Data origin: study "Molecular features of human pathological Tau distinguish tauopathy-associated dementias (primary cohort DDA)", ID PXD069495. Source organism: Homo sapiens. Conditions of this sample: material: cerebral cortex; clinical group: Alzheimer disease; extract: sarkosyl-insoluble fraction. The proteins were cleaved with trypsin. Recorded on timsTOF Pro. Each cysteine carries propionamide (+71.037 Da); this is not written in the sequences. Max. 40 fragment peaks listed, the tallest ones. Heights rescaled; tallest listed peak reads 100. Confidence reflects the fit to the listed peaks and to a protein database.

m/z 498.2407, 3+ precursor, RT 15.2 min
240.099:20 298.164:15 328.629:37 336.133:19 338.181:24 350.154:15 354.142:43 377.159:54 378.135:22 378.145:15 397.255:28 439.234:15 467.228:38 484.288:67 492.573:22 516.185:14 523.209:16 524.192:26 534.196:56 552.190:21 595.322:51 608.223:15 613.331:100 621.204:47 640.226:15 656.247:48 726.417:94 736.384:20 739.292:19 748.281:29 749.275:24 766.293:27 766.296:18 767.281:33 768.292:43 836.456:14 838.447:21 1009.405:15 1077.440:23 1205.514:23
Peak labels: 397.26 y3 +HLK | 484.29 y4 +S | 613.33 y5 +E | 726.42 y6 +L | 378.15 b3 +(-17.03)-QEH | 552.19 b4 +C | 767.28 b6 +SQ | 1009.41 b8 +LE | 595.32 y5-H2O | 298.16 y5-H2O(2+) | 836.46 y7-H2O | 621.20 b5-H2O | 749.28 b6-H2O | 524.19 a4 | 336.13 int(ESH-H2O) | 338.18 int(SHL) | 354.14 int(ESH) | 467.23 int(LESH)
Top candidate: (-17.03)-QEHCSQLESHLK
Match probability: 99%
Next best: nothing close
PTMs: cyclisation to pyroglutamate on the N-terminus
Calculated monoisotopic mass: 1491.6776 Da
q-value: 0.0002
Source protein: Early endosome antigen 1 (EEA1, Q15075)
Organism: Homo sapiens
Neutral mass: 1491.700 Da